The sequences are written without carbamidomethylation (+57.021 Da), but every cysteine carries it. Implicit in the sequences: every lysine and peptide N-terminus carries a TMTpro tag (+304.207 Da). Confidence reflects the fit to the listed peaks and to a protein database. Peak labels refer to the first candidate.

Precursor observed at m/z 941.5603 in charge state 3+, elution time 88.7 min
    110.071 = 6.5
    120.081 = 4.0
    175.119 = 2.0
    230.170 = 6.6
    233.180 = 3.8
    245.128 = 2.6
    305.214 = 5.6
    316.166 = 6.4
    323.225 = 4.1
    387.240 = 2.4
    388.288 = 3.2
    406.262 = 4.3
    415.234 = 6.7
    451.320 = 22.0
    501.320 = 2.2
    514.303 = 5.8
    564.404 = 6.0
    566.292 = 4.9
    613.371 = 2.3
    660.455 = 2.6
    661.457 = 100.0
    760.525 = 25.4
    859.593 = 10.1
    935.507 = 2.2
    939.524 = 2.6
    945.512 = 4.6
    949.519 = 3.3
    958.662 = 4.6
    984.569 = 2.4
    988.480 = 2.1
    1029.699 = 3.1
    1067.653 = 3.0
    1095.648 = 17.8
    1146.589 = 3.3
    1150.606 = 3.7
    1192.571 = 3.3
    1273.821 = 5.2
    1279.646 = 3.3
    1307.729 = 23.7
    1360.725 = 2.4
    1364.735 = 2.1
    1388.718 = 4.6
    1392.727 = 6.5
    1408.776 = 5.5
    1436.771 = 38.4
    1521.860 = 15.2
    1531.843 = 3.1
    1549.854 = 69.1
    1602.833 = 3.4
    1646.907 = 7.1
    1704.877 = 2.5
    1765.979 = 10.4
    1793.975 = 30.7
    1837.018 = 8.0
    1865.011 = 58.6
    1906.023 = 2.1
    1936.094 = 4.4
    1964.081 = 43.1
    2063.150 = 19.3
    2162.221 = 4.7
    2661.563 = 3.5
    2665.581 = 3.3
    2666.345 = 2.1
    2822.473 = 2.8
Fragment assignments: y3 661.457, b8 1549.854, b11 1865.011, b12 1964.081, b7 1436.771, b10 1793.975, y4 760.525, b6 1307.729, y1 451.320, b13 2063.150, b4 1095.648, a8 1521.860, a10 1765.979, y5 859.593, a11 1837.018, b9 1646.907, internal PFAV 415.234, internal PFA 316.166, y2 564.404, internal PFAVV 514.303, tag ion 305.214, a7 1408.776, y9 1273.821, b2 566.292, b14 2162.221, y6 958.662, a12 1936.094, b1 406.262, imm F 120.081, y7 1029.699, b8-18 1531.843, a4 1067.653, internal PF 245.128, internal PKPDEL 984.569, internal PFAVVV 613.371
Peptide call: TCPKPDELPFAVVVPLK - 99%
PTMs: only the fixed ones
Chemical formula: C113[13C]21H219N23[15N]6O33S
Precursor mass error: -0.2 ppm
Matched intensity: 86%
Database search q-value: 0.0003
From protein: Beta-2-glycoprotein 1 (Apoh, A6HK92)
Residues: 22-38
Observed mass: 2821.659 Da
Stretches of unproven order: P3-K4, P5-D6

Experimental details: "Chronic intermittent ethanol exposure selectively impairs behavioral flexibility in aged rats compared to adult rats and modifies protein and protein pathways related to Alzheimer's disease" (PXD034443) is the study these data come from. Origin (species): Rattus norvegicus. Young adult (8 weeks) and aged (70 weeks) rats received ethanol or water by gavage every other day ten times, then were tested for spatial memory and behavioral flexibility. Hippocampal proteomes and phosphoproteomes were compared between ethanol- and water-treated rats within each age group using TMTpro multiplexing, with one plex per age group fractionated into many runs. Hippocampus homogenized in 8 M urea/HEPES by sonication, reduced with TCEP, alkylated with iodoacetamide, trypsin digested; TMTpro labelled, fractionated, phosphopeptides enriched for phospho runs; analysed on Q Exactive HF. Experimental condition: material: hippocampus; time: aged (70 weeks old at start); tmt mix: ethanol gavage and water gavage rats; fraction: 15. Digestion of the proteins employed trypsin. Measurements were performed with Q Exactive HF as the instrument.